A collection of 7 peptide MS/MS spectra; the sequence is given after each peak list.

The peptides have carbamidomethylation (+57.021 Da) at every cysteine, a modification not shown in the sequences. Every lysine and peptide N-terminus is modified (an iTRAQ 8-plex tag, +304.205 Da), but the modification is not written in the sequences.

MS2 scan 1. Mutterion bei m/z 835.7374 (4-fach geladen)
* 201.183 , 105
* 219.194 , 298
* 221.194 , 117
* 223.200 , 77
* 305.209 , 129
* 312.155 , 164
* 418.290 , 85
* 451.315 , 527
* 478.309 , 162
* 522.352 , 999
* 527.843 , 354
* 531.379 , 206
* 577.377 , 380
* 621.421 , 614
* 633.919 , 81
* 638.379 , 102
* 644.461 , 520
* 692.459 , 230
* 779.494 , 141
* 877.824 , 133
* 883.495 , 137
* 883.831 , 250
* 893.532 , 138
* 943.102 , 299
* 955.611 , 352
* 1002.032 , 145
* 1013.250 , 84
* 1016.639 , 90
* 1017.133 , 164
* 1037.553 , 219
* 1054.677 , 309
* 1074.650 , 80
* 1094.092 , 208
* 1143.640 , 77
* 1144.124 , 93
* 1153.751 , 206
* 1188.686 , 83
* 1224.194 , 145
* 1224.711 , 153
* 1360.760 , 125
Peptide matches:
- LILPVDVVLADKFDNDANSAVAK, high, 99%
Mods: only the fixed ones | Explained intensity: 69% | Cleavages seen: 17 of 22 | Protein: Phosphoglycerate kinase (PGK2, Q9LLY5)
Identified fragments:
* 201.183 , 105 unassigned
* 219.194 , 298 unassigned
* 221.194 , 117 unassigned
* 223.200 , 77 unassigned
* 305.209 , 129 cleaved tag
* 312.155 , 164 internal PVD
* 418.290 , 85 b(1)
* 451.315 , 527 y(1)
* 478.309 , 162 unassigned
* 522.352 , 999 y(2)
* 527.843 , 354 unassigned
* 531.379 , 206 b(2)
* 577.377 , 380 unassigned
* 621.421 , 614 y(3)
* 633.919 , 81 unassigned
* 638.379 , 102 unassigned
* 644.461 , 520 b(3)
* 692.459 , 230 y(4)
* 779.494 , 141 y(5)
* 877.824 , 133 unassigned
* 883.495 , 137 unassigned
* 883.831 , 250 unassigned
* 893.532 , 138 y(6)
* 943.102 , 299 b(12)++
* 955.611 , 352 b(6)
* 1002.032 , 145 y(13)++
* 1013.250 , 84 unassigned
* 1016.639 , 90 b(13)++
* 1017.133 , 164 b(13)++ 13C
* 1037.553 , 219 y(14)++
* 1054.677 , 309 b(7)
* 1074.650 , 80 unassigned
* 1094.092 , 208 y(15)++
* 1143.640 , 77 y(16)++
* 1144.124 , 93 unassigned
* 1153.751 , 206 b(8)
* 1188.686 , 83 b(16)++
* 1224.194 , 145 b(17)++
* 1224.711 , 153 unassigned
* 1360.760 , 125 unassigned

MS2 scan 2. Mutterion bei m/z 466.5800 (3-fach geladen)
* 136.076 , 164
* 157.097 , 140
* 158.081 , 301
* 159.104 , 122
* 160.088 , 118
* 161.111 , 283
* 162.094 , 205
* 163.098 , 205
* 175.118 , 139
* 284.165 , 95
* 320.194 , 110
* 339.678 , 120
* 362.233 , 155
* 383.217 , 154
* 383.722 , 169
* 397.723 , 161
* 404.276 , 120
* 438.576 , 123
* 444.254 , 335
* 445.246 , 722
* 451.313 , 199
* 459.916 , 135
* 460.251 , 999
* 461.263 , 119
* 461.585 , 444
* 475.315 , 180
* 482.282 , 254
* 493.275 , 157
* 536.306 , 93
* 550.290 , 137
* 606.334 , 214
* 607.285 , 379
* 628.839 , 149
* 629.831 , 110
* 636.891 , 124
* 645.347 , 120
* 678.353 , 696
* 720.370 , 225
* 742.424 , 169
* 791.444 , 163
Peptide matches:
- GMGQIM(+15.99)PTSR, high, 99%
Mods: oxidation on M6 | Explained intensity: 42% | Cleavages seen: 7 of 9 | Protein: Tr-type G domain-containing protein (PTTT1_LOCUS10886, A0A8J9X1A3)
Identified fragments:
* 136.076 , 164 unassigned
* 157.097 , 140 unassigned
* 158.081 , 301 unassigned
* 159.104 , 122 unassigned
* 160.088 , 118 unassigned
* 161.111 , 283 unassigned
* 162.094 , 205 unassigned
* 163.098 , 205 unassigned
* 175.118 , 139 y(1)
* 284.165 , 95 unassigned
* 320.194 , 110 unassigned
* 339.678 , 120 unassigned
* 362.233 , 155 b(1)
* 383.217 , 154 unassigned
* 383.722 , 169 unassigned
* 397.723 , 161 unassigned
* 404.276 , 120 unassigned
* 438.576 , 123 unassigned
* 444.254 , 335 unassigned
* 445.246 , 722 precursor-CH4SO+++
* 451.313 , 199 unassigned
* 459.916 , 135 unassigned
* 460.251 , 999 y(4)
* 461.263 , 119 unassigned
* 461.585 , 444 unassigned
* 475.315 , 180 unassigned
* 482.282 , 254 unassigned
* 493.275 , 157 b(2)
* 536.306 , 93 unassigned
* 550.290 , 137 b(3)
* 606.334 , 214 unassigned
* 607.285 , 379 y(5)
* 628.839 , 149 unassigned
* 629.831 , 110 unassigned
* 636.891 , 124 unassigned
* 645.347 , 120 unassigned
* 678.353 , 696 b(4)
* 720.370 , 225 y(6)
* 742.424 , 169 unassigned
* 791.444 , 163 b(5)

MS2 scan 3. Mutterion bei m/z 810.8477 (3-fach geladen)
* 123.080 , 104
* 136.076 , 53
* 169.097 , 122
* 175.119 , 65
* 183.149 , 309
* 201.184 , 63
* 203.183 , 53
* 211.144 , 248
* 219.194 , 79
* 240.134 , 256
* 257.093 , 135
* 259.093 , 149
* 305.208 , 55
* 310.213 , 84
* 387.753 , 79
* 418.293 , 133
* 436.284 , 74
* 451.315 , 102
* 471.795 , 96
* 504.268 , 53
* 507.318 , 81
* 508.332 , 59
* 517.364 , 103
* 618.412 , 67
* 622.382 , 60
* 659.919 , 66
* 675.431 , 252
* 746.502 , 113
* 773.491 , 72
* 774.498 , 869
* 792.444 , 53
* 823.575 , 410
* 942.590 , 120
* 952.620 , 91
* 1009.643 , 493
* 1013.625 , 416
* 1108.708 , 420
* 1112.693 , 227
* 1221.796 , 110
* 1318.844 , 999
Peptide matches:
- IVTGVPAAVPIVGEPLVLILR, high, 99%
Mods: only the fixed ones | Explained intensity: 81% | Cleavages seen: 14 of 20 | Protein: Cytochrome b6 (petB, A0T0B8)
Identified fragments:
* 123.080 , 104 unassigned
* 136.076 , 53 unassigned
* 169.097 , 122 internal PA
* 175.119 , 65 y(1)
* 183.149 , 309 internal PI-CO
* 201.184 , 63 unassigned
* 203.183 , 53 unassigned
* 211.144 , 248 internal PI
* 219.194 , 79 unassigned
* 240.134 , 256 internal PAA
* 257.093 , 135 unassigned
* 259.093 , 149 unassigned
* 305.208 , 55 unassigned
* 310.213 , 84 internal VPI
* 387.753 , 79 unassigned
* 418.293 , 133 b(1)
* 436.284 , 74 unassigned
* 451.315 , 102 unassigned
* 471.795 , 96 unassigned
* 504.268 , 53 unassigned
* 507.318 , 81 unassigned
* 508.332 , 59 unassigned
* 517.364 , 103 b(2)
* 618.412 , 67 b(3)
* 622.382 , 60 unassigned
* 659.919 , 66 y(12)++
* 675.431 , 252 b(4)
* 746.502 , 113 a(5)
* 773.491 , 72 unassigned
* 774.498 , 869 b(5)
* 792.444 , 53 unassigned
* 823.575 , 410 y(7)
* 942.590 , 120 b(7)
* 952.620 , 91 y(8)
* 1009.643 , 493 y(9)
* 1013.625 , 416 b(8)
* 1108.708 , 420 y(10)
* 1112.693 , 227 b(9)
* 1221.796 , 110 y(11)
* 1318.844 , 999 y(12)

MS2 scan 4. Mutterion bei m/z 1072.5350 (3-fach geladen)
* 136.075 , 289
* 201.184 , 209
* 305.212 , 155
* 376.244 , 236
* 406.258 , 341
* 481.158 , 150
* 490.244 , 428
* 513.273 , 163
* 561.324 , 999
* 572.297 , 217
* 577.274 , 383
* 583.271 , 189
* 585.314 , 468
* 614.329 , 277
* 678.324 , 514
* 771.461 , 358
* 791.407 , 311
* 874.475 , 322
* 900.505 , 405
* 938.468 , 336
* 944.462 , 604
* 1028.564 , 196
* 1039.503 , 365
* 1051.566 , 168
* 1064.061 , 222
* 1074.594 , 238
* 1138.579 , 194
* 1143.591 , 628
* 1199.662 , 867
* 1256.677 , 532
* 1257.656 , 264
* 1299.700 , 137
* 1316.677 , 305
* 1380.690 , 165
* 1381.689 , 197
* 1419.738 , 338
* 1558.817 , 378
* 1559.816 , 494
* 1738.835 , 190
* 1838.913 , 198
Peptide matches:
- ANAPLEQDLYSDDVGNASLFLTSPM(+15.99)AR, high, 99%
Mods: oxidation on M25 | Explained intensity: 59% | Cleavages seen: 16 of 26 | Protein: Enoyl-[acyl-carrier-protein] reductase (NADH) (PTTT1_LOCUS28402, A0A8J9S8F9)
Identified fragments:
* 136.075 , 289 imm. Y
* 201.184 , 209 unassigned
* 305.212 , 155 cleaved tag
* 376.244 , 236 b(1)
* 406.258 , 341 unassigned
* 481.158 , 150 internal YSDD
* 490.244 , 428 y(4)
* 513.273 , 163 y(5)-CH4SO
* 561.324 , 999 b(3)
* 572.297 , 217 unassigned
* 577.274 , 383 y(5)
* 583.271 , 189 internal PLEQD
* 585.314 , 468 unassigned
* 614.329 , 277 unassigned
* 678.324 , 514 y(6)
* 771.461 , 358 b(5)
* 791.407 , 311 y(7)
* 874.475 , 322 y(8)-CH4SO
* 900.505 , 405 b(6)
* 938.468 , 336 y(8)
* 944.462 , 604 unassigned
* 1028.564 , 196 b(7)
* 1039.503 , 365 unassigned
* 1051.566 , 168 y(9)
* 1064.061 , 222 unassigned
* 1074.594 , 238 y(10)-CH4SO
* 1138.579 , 194 y(10)
* 1143.591 , 628 b(8)
* 1199.662 , 867 unassigned
* 1256.677 , 532 b(9)
* 1257.656 , 264 unassigned
* 1299.700 , 137 unassigned
* 1316.677 , 305 unassigned
* 1380.690 , 165 y(13)
* 1381.689 , 197 y(13) 13C
* 1419.738 , 338 b(10)
* 1558.817 , 378 unassigned
* 1559.816 , 494 unassigned
* 1738.835 , 190 unassigned
* 1838.913 , 198 unassigned

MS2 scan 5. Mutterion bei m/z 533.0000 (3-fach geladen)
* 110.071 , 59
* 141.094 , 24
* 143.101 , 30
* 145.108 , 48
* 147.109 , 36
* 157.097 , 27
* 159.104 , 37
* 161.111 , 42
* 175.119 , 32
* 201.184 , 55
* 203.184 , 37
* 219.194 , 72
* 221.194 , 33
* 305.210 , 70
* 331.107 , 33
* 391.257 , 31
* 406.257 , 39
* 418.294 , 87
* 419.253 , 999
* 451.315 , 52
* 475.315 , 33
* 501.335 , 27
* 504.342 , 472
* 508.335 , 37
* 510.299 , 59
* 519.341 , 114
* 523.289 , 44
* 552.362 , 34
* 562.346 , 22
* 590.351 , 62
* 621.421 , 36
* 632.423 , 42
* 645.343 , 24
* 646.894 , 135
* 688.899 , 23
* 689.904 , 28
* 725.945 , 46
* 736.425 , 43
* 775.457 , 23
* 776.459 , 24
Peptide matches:
- ITITAEKGR, fairly high, 90%
Mods: only the fixed ones | Explained intensity: 15% | Cleavages seen: 4 of 8 | Protein: BiP (Q41074)
Identified fragments:
* 110.071 , 59 unassigned
* 141.094 , 24 unassigned
* 143.101 , 30 unassigned
* 145.108 , 48 unassigned
* 147.109 , 36 unassigned
* 157.097 , 27 unassigned
* 159.104 , 37 unassigned
* 161.111 , 42 unassigned
* 175.119 , 32 y(1)
* 201.184 , 55 unassigned
* 203.184 , 37 unassigned
* 219.194 , 72 unassigned
* 221.194 , 33 unassigned
* 305.210 , 70 cleaved tag
* 331.107 , 33 unassigned
* 391.257 , 31 unassigned
* 406.257 , 39 unassigned
* 418.294 , 87 b(1)
* 419.253 , 999 unassigned
* 451.315 , 52 unassigned
* 475.315 , 33 unassigned
* 501.335 , 27 b(2)-H2O
* 504.342 , 472 unassigned
* 508.335 , 37 unassigned
* 510.299 , 59 unassigned
* 519.341 , 114 b(2)
* 523.289 , 44 unassigned
* 552.362 , 34 unassigned
* 562.346 , 22 unassigned
* 590.351 , 62 y(8)++
* 621.421 , 36 unassigned
* 632.423 , 42 b(3)
* 645.343 , 24 unassigned
* 646.894 , 135 unassigned
* 688.899 , 23 unassigned
* 689.904 , 28 unassigned
* 725.945 , 46 unassigned
* 736.425 , 43 unassigned
* 775.457 , 23 y(4)-H2O
* 776.459 , 24 y(4)-NH3

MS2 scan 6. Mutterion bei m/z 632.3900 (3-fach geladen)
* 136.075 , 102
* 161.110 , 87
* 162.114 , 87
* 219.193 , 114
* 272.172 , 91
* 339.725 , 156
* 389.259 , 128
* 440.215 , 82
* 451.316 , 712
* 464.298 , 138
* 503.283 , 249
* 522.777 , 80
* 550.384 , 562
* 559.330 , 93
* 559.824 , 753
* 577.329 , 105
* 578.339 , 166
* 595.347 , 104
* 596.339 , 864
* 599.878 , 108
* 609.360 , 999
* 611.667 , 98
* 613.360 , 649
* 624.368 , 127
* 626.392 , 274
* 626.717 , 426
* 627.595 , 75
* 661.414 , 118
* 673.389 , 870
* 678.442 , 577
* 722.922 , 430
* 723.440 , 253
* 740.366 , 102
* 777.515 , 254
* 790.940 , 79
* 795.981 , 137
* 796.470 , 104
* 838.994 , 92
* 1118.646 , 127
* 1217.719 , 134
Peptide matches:
- RGVETGTLVQVK, fairly high, 90%
Mods: only the fixed ones | Explained intensity: 61% | Cleavages seen: 5 of 11 | Protein: H15 domain-containing protein (PTTT1_LOCUS48566, A0A8J9X8E8)
Identified fragments:
* 136.075 , 102 unassigned
* 161.110 , 87 unassigned
* 162.114 , 87 unassigned
* 219.193 , 114 unassigned
* 272.172 , 91 unassigned
* 339.725 , 156 y(3)++
* 389.259 , 128 y(4)++
* 440.215 , 82 unassigned
* 451.316 , 712 y(1)
* 464.298 , 138 unassigned
* 503.283 , 249 b(7)++
* 522.777 , 80 unassigned
* 550.384 , 562 y(2)
* 559.330 , 93 unassigned
* 559.824 , 753 b(8)++
* 577.329 , 105 unassigned
* 578.339 , 166 unassigned
* 595.347 , 104 unassigned
* 596.339 , 864 unassigned
* 599.878 , 108 unassigned
* 609.360 , 999 b(9)++
* 611.667 , 98 unassigned
* 613.360 , 649 unassigned
* 624.368 , 127 unassigned
* 626.392 , 274 unassigned
* 626.717 , 426 precursor-NH3+++
* 627.595 , 75 unassigned
* 661.414 , 118 y(3)-NH3
* 673.389 , 870 b(10)++
* 678.442 , 577 y(3)
* 722.922 , 430 b(11)++
* 723.440 , 253 unassigned
* 740.366 , 102 unassigned
* 777.515 , 254 y(4)
* 790.940 , 79 unassigned
* 795.981 , 137 unassigned
* 796.470 , 104 unassigned
* 838.994 , 92 unassigned
* 1118.646 , 127 b(8)
* 1217.719 , 134 b(9)

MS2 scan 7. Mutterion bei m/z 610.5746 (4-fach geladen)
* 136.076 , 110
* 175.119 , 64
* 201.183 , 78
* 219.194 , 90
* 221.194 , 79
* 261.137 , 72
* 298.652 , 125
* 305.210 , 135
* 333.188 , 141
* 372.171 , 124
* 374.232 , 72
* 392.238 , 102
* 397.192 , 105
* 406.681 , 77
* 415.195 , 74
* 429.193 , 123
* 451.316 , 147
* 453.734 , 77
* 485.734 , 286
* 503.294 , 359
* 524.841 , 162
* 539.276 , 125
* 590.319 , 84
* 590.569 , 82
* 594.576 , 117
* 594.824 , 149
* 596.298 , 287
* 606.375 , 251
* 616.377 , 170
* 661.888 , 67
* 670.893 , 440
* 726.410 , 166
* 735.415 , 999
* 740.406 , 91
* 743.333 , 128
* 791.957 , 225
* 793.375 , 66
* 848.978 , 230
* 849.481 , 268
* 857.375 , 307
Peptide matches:
- SM(+15.99)GM(+15.99)NLEEYKLGISAR, high, 99%
Mods: oxidation on M2 and oxidation on M4 | Explained intensity: 74% | Cleavages seen: 13 of 15 | Protein: Uncharacterized protein (PTTT1_LOCUS4447, A0A8J9WZ33)
Identified fragments:
* 136.076 , 110 imm. Y
* 175.119 , 64 y(1)
* 201.183 , 78 unassigned
* 219.194 , 90 unassigned
* 221.194 , 79 unassigned
* 261.137 , 72 unassigned
* 298.652 , 125 unassigned
* 305.210 , 135 cleaved tag
* 333.188 , 141 y(3)
* 372.171 , 124 unassigned
* 374.232 , 72 unassigned
* 392.238 , 102 b(1)
* 397.192 , 105 unassigned
* 406.681 , 77 unassigned
* 415.195 , 74 unassigned
* 429.193 , 123 unassigned
* 451.316 , 147 unassigned
* 453.734 , 77 unassigned
* 485.734 , 286 unassigned
* 503.294 , 359 y(5)
* 524.841 , 162 y(7)++
* 539.276 , 125 b(2)
* 590.319 , 84 unassigned
* 590.569 , 82 unassigned
* 594.576 , 117 precursor-CH4SO++++
* 594.824 , 149 precursor-CH4SO++++ 13C
* 596.298 , 287 b(3)
* 606.375 , 251 y(8)++
* 616.377 , 170 y(6)
* 661.888 , 67 y(9)-H2O++
* 670.893 , 440 y(9)++
* 726.410 , 166 y(10)-H2O++
* 735.415 , 999 y(10)++
* 740.406 , 91 unassigned
* 743.333 , 128 b(4)
* 791.957 , 225 y(11)++
* 793.375 , 66 b(5)-CH4SO
* 848.978 , 230 y(12)++
* 849.481 , 268 y(12)++ 13C
* 857.375 , 307 b(5)

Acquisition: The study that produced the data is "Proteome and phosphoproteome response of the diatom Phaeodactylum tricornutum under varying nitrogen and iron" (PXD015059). The sample comes from Phaeodactylum tricornutum. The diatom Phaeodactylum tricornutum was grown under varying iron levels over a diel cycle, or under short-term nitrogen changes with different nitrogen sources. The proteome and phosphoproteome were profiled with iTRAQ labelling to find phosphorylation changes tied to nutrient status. Proteins were proteolysed with trypsin. Instrument of acquisition: LTQ Orbitrap Velos.